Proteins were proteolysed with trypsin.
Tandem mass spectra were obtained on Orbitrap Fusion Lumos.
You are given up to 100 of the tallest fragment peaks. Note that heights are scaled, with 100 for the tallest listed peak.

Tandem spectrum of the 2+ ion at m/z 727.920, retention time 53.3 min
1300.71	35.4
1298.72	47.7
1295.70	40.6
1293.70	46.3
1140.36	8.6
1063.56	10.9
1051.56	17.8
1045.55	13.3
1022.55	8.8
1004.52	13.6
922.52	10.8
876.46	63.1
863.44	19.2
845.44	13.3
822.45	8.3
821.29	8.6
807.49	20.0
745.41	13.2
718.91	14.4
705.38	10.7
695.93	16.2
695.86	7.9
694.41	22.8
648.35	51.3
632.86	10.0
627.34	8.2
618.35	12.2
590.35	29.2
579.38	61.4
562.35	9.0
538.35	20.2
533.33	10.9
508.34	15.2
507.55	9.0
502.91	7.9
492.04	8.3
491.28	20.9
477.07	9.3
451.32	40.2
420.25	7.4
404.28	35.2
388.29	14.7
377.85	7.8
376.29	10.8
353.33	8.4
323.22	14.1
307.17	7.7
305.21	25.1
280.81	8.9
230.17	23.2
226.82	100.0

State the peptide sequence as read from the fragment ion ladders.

Precursor neutral mass is 1453.825 Da (m/z 727.920, charge state 2+).

With water plus a proton (19.018) as the starting point, the y ladder from the C-terminus reads:
y1 451.32: +432.30 = K(+304.21)
y2 579.38: +128.06 = Q
y3 694.41: +115.03 = D
y4 807.49: +113.08 = L/I
y5 922.52: +115.03 = D
y6 1051.56: +129.04 = E
From the final y ion to the whole peptide (MH+): 403.27 = V with the terminal +304.21

b-ion series, N-terminus onward, starting at 1.007 (a proton):
b1 404.28: +403.27 = V with the terminal +304.21
b2 533.33: +129.05 = E
b3 648.35: +115.02 = D
b5 876.46: +228.11 = a gap (could be D + L/I, or E + V, or M + P, in either order)
b6 1004.52: +128.06 = Q
Between the last b ion and the whole peptide (MH+ - H2O): 432.30 = K(+304.21)

Peptide: [+304.2071]-VEDLDQK[+304.2071] | calculated mass: 1453.827 Da. The masses do not tell L from I, so that choice is not read from the ladders.

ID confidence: near certain
Explained peaks:
ion	m/z
intact tag	305.21
a1	376.29
b1	404.28
y1	451.32
b2	533.33
y2-NH3	562.35
y2	579.38
b3	648.35
y3	694.41
p-H2O++	718.91
y4	807.49
b5	876.46
y5	922.52
b6	1004.52
y6	1051.56